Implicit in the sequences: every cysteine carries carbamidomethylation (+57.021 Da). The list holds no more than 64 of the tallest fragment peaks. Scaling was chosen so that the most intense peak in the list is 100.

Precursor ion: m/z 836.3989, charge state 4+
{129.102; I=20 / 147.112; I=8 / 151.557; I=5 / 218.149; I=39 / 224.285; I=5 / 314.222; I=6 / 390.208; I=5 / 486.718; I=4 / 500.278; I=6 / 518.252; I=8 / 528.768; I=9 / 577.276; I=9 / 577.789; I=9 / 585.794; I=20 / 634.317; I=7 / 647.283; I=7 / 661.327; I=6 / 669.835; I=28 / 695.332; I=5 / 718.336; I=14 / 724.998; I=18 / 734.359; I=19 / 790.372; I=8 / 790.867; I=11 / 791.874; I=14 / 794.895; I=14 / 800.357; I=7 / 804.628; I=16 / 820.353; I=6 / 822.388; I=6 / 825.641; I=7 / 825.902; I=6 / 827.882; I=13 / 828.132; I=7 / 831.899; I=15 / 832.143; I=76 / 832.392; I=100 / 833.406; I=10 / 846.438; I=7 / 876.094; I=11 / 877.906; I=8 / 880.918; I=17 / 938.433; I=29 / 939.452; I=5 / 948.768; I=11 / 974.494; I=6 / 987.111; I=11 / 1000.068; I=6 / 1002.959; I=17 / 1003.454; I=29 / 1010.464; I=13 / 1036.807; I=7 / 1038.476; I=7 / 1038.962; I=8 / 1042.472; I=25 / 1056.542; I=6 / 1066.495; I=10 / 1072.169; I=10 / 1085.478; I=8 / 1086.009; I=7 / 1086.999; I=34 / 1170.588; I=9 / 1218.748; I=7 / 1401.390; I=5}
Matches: {"KGKADAGKEGNNPAEN[Deamidated]GDAKTDQAQKAEGAGDAK": "99%"}
Mods: deamidation on N16; Elemental formula: C134H220N44O56; Mass error: -1.6 ppm; Cleavages seen: 17 of 33; From protein: Non-histone chromosomal protein HMG-17 (HMGN2, P05204); Taxon: Homo sapiens
Labelled peaks: 832.392 precursor-NH3^4 iso1, 832.143 precursor-NH3^4, 218.149 y2, 1086.999 y22^2, 938.433 y19^2, 1003.454 y20^2 iso1, 669.835 b14^2, 1042.472 b32^3, 129.102 y1-H2O, 585.794 b12^2, 734.359 b15^2, 724.998 y22^3, 880.918 y18^2, 1002.959 y20^2, 831.899 precursor-H2O^4, 718.336 y8, 794.895 y16^2, 791.874 b16^2, 1010.464 y31^3, 1072.169 y33^3, 1170.588 b12, 577.276 b12-NH3^2, 528.768 b11^2, 877.906 b18^2, 147.112 y1, 518.252 y6, 790.372 b24^3, 1038.476 y21^2, 846.438 y9, 634.317 b13^2, 314.222 b3, 500.278 b5, 661.327 b14-NH3^2, 974.494 y10, 1056.542 b11, 695.332 y14^2

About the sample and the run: Source organism: Homo sapiens. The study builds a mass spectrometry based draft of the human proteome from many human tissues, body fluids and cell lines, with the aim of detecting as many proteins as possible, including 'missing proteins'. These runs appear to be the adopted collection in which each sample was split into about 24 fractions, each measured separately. The protease used was trypsin. The fragments were produced by HCD.